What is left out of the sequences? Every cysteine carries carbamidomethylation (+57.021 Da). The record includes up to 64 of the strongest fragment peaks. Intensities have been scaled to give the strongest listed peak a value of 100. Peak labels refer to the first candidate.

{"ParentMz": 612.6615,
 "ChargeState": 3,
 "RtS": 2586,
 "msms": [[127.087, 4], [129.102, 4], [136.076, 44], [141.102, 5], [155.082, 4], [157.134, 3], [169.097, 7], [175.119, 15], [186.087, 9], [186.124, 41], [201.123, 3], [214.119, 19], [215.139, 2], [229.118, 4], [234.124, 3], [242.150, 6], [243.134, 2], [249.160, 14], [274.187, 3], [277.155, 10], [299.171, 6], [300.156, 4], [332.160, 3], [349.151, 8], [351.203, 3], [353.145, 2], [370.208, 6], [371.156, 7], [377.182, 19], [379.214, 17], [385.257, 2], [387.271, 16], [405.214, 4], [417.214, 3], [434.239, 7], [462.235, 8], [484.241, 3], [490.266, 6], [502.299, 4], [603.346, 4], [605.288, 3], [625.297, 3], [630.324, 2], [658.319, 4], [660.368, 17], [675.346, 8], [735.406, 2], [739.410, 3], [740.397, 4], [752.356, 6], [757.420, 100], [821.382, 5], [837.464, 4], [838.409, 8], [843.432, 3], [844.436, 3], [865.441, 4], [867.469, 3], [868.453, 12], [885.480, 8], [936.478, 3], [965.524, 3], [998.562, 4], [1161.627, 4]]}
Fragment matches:
- y1 +R, 175.119
- y2 +V, 274.187
- y3 +I, 387.271
- y4 +D, 502.299
- y5 +T, 603.346
- y6 +G, 660.368
- y7 +P, 757.420
- y7^2, 379.214
- y8 +Q, 885.480
- y9 +L, 998.562
- y10 +Y, 1161.627
- b2 +NV, 214.119
- b3 +Y, 377.182
- b4 +L, 490.266
- b6 +GQ, 675.346
- b7 +Y, 838.409
- y7-H2O, 739.410
- y7-NH3, 740.397
- y7-H2O^2, 370.208
- y8-H2O, 867.469
- y8-NH3, 868.453
- y8-H2O^2, 434.239
- b6-NH3, 658.319
- b7-NH3, 821.382
- a2, 186.124
- internal PG-CO, 127.087
- internal PG, 155.082
- internal GQ, 186.087
- internal DI-CO, 201.123
- internal DI, 229.118
- internal LQ, 242.150
- internal YL-CO, 249.160
- internal YL, 277.155
- internal LGQ, 299.171
- internal GQY, 349.151
- internal PGTD, 371.156
- internal QYL, 405.214
- internal YLGQ, 462.235
- internal PGTDI, 484.241
- imm. Y, 136.076
Match: NVYLGQYLQPGTDIVR
ID confidence: high
Close rivals: none in contention
Calculated monoisotopic mass: 1834.9577 Da
Precursor mass error: +2.7 ppm
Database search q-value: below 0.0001
Measured neutral mass: 1834.963 Da

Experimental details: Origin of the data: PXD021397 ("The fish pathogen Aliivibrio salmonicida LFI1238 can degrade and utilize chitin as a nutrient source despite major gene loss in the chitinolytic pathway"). The sample was taken from Aliivibrio salmonicida LFI1238. Sample details: strain: LFI1238; medium: minimal medium with 1% beta-chitin as sole carbon source; time: mid-exponential phase. Proteins were cut into peptides with trypsin. How were the spectra acquired? On Q Exactive, using HCD.